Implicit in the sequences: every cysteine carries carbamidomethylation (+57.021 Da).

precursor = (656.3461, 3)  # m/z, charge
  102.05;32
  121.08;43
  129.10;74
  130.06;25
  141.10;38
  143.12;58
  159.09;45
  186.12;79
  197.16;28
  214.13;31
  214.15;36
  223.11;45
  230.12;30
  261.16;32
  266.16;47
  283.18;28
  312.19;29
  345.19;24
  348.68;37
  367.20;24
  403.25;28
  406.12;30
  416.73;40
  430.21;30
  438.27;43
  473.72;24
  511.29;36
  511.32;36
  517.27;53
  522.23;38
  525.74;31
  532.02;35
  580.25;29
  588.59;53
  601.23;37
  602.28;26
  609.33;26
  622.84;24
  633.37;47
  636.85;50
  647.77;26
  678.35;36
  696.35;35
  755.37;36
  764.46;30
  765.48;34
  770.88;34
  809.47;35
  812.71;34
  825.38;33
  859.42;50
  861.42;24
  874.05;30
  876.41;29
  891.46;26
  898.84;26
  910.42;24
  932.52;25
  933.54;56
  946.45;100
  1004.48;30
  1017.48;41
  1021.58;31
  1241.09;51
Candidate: GKLPGPTLWASYSLEYGK
Conf.: highly likely
Molecular formula: C93H139N21O26 | Monoisotopic mass: 1966.0200 Da | Mass error: -1.8 ppm | Matched intensity: 37% | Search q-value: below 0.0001 | Protein match: Adenine phosphoribosyltransferase (APRT, P07741) | Protein positions: 90-107 | Neutral mass: 1966.016 Da
What each peak is: 129.10 -> y1-H2O | 141.10 -> b3-H2O^2+ | 159.09 -> W immonium | 186.12 -> b2 | 312.19 -> int(PTL) | 348.68 -> y6^2+ | 367.20 -> y3 | 430.21 -> y7^2+ | 473.72 -> y8^2+ | 511.29 -> b10^2+ | 602.28 -> y10^2+ | 609.33 -> y5 | 633.37 -> b7-H2O | 678.35 -> y6-H2O | 696.35 -> y6 | 764.46 -> b8 | 859.42 -> y7 | 891.46 -> y16^2+ | 932.52 -> b9-H2O | 946.45 -> y8 | 1017.48 -> y9 | 1021.58 -> b10

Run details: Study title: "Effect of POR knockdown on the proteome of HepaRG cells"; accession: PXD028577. The sample analysed here came from Homo sapiens. Sample conditions: strain: HepaRG; material: differentiated HepaRG cells; genotype: vector control. Proteins were cut into peptides with trypsin. Note that the instrument was 6550 iFunnel Q-TOF LC/MS.